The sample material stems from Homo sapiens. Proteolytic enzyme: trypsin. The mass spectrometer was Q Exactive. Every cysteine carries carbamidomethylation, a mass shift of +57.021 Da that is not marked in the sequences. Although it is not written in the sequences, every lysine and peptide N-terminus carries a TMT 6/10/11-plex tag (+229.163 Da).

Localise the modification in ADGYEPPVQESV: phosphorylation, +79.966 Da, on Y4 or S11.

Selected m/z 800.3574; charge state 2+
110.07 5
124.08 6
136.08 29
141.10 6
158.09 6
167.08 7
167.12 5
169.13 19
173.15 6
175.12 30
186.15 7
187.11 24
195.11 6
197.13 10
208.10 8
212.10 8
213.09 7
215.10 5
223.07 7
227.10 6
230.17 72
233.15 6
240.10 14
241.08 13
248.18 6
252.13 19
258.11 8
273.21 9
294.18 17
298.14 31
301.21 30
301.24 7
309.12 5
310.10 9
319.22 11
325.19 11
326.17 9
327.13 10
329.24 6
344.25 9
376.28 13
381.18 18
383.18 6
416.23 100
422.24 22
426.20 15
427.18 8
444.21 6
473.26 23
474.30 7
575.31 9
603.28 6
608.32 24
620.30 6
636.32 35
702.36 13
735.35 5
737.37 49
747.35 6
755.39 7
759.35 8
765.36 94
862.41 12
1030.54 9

The peptide is ADGYEPPVQES(ph)V; the site is S11. There is a fit between b4 at 636.32, b5 at 765.36 and b6 at 862.41 and S11, and none between b4 at 636.32, b5 at 765.36 and b6 at 862.41 and Y4.

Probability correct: 99%
Fragment assignments: b1 (301.21), b2 (416.23), b3 (473.26), b4 (636.32), b5 (765.36), b6 (862.41), y2-H3PO4 (187.11), y4-H3PO4 (444.21), b5-H2O (747.35), a1 (273.21), a4 (608.32), a5 (737.37), internal PPV (294.18), internal PVQ (325.19), internal PPVQ (422.24), imm Y (136.08), cleaved tag (230.17)